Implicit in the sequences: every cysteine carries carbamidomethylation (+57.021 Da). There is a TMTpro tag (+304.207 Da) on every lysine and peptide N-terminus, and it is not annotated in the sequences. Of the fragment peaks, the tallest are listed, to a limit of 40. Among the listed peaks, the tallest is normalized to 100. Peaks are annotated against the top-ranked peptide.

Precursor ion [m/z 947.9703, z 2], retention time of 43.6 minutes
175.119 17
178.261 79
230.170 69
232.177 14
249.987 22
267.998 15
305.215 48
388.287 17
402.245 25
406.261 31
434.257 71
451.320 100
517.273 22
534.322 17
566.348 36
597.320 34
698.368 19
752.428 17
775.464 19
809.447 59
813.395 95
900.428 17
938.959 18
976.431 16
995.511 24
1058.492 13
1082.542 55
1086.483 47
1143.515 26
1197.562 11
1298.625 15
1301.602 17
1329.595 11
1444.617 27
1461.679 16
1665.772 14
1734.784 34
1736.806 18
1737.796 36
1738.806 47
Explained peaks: 305.215 is tag ion | 406.261 is a1 | 434.257 is b1 | 451.320 is y1 | 566.348 is y2 | 597.320 is b2 | 698.368 is b3 | 752.428 is y3 | 809.447 is y4 | 813.395 is b4 | 900.428 is b5 | 938.959 is precursor-H2O(2+) | 995.511 is y6 | 1058.492 is a7 | 1082.542 is y7 | 1086.483 is b7 | 1143.515 is b8 | 1197.562 is y8 | 1298.625 is y9 | 1301.602 is a9 | 1329.595 is b9 | 1444.617 is b10 | 1461.679 is y10
Putative IDs:
  EYTDSGEGWDK - very strong, 99%
PTMs: only the fixed ones; Molecular formula: C71[13C]14H125N15[15N]4O29; Theoretical neutral mass: 1893.9242 Da; Precursor error: +1.0 ppm; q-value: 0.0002; Organism: Mus musculus; Precursor neutral mass: 1893.926 Da
Likely interfering peptide: TQIQSQESDLKSQEDDLNR (3+), giving 175.119 is y1 | 402.245 is y3 | 517.273 is y4 | 534.322 is b2 | 775.464 is b4 | 976.431 is y8

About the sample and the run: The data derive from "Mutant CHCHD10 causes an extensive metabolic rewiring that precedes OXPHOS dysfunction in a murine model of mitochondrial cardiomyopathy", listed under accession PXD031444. Species sampled: Mus musculus. Sample conditions: material: heart. Protease: trypsin. Which instrument and fragmentation? Orbitrap Fusion Lumos and HCD.